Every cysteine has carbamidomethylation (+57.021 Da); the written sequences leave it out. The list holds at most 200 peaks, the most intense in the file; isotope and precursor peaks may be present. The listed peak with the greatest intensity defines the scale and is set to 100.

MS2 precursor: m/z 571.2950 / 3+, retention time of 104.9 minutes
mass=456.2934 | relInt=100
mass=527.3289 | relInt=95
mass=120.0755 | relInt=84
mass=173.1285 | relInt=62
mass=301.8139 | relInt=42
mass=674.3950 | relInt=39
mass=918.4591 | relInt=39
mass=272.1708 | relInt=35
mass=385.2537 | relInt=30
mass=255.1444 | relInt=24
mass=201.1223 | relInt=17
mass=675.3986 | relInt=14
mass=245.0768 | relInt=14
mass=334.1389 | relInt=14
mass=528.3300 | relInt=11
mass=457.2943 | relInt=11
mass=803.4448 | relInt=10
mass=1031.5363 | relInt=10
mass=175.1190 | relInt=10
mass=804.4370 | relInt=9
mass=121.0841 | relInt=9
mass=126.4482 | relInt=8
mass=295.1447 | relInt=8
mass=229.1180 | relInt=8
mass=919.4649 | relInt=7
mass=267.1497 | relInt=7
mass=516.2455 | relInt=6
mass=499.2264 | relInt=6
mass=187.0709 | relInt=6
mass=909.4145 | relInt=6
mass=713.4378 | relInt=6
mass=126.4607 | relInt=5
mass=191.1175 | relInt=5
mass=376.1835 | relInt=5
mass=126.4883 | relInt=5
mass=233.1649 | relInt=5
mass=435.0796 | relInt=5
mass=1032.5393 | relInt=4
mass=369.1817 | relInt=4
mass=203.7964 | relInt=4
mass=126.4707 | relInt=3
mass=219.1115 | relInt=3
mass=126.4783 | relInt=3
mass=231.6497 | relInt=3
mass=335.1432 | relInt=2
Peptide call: SLGEFFLDEFAALPR
Certainty: 0.99
PTMs: none
Chemical formula: C81H118N18O23
Calculated mass: 1710.8617 Da
Bonds covered: 10 of 14
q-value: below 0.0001
Protein's organism: Sordaria macrospora
Order not fixed by the main ion series: S1-L2, G3-F6
Ion assignments:
| m/z | ion |
|---|---|
| 175.12 | y1 |
| 272.17 | y2 |
| 385.25 | y3 |
| 456.29 | y4 |
| 527.33 | y5 |
| 674.40 | y6 |
| 803.44 | y7 |
| 918.46 | y8 |
| 1031.54 | y9 |
| 201.12 | b2 |
| 909.41 | b8 |
| 255.14 | y2-NH3 |
| 369.18 | b4-H2O |
| 516.25 | b5-H2O |
| 173.13 | a2 |
| 187.07 | int(GE) |
| 191.12 | int(FA-CO) |
| 219.11 | int(FA) |
| 229.12 | int(LD) |
| 245.08 | int(DE) |
| 267.15 | int(FF-CO) |
| 295.14 | int(FF) |
| 334.14 | int(GEF) |
| 376.18 | int(FLD) |
| 335.14 | int(GEF) isotope |
| 457.29 | y4 isotope |
| 528.33 | y5 isotope |
| 675.40 | y6 isotope |
| 919.46 | y8 isotope |
| 1032.54 | y9 isotope |

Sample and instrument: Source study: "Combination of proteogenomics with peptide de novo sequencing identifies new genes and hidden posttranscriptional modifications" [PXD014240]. Species sampled: Sordaria macrospora. Protease for the digest: trypsin.